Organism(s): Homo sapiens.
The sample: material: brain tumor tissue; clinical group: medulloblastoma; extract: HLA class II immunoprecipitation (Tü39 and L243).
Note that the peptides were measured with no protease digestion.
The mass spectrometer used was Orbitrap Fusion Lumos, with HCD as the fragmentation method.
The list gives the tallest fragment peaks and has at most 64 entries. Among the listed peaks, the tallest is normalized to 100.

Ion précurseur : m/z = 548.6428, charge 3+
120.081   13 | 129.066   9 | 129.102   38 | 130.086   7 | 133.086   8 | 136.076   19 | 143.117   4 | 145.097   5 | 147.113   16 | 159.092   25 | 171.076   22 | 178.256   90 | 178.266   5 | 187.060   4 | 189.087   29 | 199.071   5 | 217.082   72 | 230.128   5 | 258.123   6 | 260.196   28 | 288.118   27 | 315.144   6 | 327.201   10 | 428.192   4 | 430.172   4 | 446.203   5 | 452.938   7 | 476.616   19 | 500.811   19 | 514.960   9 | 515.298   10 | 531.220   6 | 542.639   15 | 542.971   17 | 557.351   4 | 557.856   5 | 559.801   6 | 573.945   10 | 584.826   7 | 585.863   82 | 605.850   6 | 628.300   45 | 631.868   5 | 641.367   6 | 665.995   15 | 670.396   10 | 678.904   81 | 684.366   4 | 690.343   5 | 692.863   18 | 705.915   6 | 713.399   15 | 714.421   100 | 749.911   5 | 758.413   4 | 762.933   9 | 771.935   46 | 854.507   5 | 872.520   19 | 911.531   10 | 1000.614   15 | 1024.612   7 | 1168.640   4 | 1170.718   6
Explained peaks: 147.113 [y1], 260.196 [y2], 872.520 [y7], 1000.614 [y8], 500.811 [y8^2+], 557.351 [y9^2+], 1170.718 [y10], 585.863 [y10^2+], 678.904 [y11^2+], 452.938 [y11^3+], 714.421 [y12^2+], 476.616 [y12^3+], 771.935 [y13^2+], 514.960 [y13^3+], 217.082 [b2], 288.118 [b3], 531.220 [b5], 692.863 [b12^2+], 129.102 [y1-H2O], 130.086 [y1-NH3], 854.507 [y7-H2O], 670.396 [y11-NH3^2+], 705.915 [y12-NH3^2+], 762.933 [y13-H2O^2+], 199.071 [b2-H2O], 189.087 [a2], 542.639 [precursor-H2O^3+], 542.971 [precursor-NH3^3+], 230.128 [AW-CO internal], 258.123 [AW internal], 315.144 [AWG internal], 430.172 [DAWG internal], 159.092 [Imm-W], 515.298 [y13^3+ isotope], 557.856 [y9^2+ isotope]
Proposed peptide: TDAWGIKVERVEIK
P(correct): 0.99
PTMs: none | Formula: C74H122N20O22 | Monoisotopic mass: 1642.9043 Da | Mass error: +1.4 ppm | Bonds covered: 9 of 13 | Source protein: Stomatin (STOM, P27105) | Protein positions: 182-195 | Organism: Homo sapiens | Measured neutral mass: 1642.907 Da | Order taken from the database: V8-E12